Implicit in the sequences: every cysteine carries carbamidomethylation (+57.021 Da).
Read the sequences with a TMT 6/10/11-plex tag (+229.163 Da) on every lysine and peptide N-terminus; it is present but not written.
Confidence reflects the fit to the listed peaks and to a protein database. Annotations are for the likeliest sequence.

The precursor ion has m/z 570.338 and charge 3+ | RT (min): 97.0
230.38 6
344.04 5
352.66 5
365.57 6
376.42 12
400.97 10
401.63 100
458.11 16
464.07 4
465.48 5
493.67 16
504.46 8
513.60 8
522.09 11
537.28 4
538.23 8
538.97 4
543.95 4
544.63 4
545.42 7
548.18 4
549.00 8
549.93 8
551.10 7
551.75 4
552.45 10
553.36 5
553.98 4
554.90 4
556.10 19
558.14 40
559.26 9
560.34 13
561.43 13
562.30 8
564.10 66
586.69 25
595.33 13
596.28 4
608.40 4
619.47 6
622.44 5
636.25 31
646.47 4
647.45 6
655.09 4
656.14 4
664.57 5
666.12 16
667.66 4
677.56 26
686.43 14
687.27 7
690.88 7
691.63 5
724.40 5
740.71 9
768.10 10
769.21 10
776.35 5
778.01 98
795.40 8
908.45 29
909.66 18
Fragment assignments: y4 = 538.23, y5 = 595.33, y6 = 724.40, y7 = 795.40, y8 = 908.45, y10 2+ = 690.88, b3 2+ = 401.63, b4 2+ = 458.11, b5 2+ = 493.67, b6 2+ = 558.14, b7 2+ = 586.69, b8 2+ = 636.25, b10 2+ = 768.10, b9-H2O 2+ = 677.56, b2 or b9 2+ = 686.43, y5 isotope = 596.28
Match: VKDLAEGVTYR (confidence 0.99)
Modified residues: only the fixed ones; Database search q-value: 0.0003; Residues whose order the peaks leave open: K2-D3, T9-Y10

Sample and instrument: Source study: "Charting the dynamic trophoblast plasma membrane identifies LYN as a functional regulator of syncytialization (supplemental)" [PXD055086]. The sample originates from Homo sapiens. Recorded for this sample: extract: streptavidin enrichment of proximity-biotinylated plasma membrane proteins. Protein digestion was performed with trypsin. Instrument: Orbitrap Fusion Lumos (fragmentation by CID). Fragment m/z values are accurate only to about 0.5.